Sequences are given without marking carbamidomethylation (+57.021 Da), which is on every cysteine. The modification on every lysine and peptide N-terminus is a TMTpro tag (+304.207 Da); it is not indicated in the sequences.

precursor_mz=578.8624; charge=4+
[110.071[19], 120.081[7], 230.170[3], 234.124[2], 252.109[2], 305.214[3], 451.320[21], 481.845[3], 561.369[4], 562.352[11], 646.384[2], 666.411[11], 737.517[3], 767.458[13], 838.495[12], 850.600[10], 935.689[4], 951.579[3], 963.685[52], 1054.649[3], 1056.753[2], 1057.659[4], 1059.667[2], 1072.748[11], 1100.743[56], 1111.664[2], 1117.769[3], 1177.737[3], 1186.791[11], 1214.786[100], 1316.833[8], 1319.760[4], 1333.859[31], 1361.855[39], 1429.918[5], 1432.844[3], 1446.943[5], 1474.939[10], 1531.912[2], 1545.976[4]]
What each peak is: 451.320 y1 | 666.411 y3 | 767.458 y4 | 838.495 y5 | 951.579 y6 | 737.517 b1 | 850.600 b2 | 963.685 b3 | 1100.743 b4 | 1214.786 b5 | 1361.855 b6 | 1474.939 b7 | 1545.976 b8 | 561.369 y2-H2O | 562.352 y2-NH3 | 935.689 a3 | 1072.748 a4 | 1186.791 a5 | 1333.859 a6 | 1446.943 a7 | 252.109 internal-HN | 110.071 imm H | 120.081 imm F | 305.214 cleaved tag
Top hit: KLLHNFLATSQK
P(correct): 0.99
Alternative assignments: nothing close
Formula: C88[13C]21H181N21[15N]6O26
Calculated monoisotopic mass: 2311.4198 Da
Backbone bonds with an ion: 10 of 11
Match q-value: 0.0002
Protein match: Acyl-CoA thioesterase 9 (Acot9, F7ETS0)
Location: 64-75
Stretches of unproven order: S10-Q11

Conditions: Biological source: Rattus norvegicus. Sample details: material: hippocampus; time: young adult (8 weeks old at start); tmt mix: ethanol gavage and water gavage rats; fraction: 9. Enzyme: trypsin. The mass spectrometer used for acquisition was Q Exactive HF.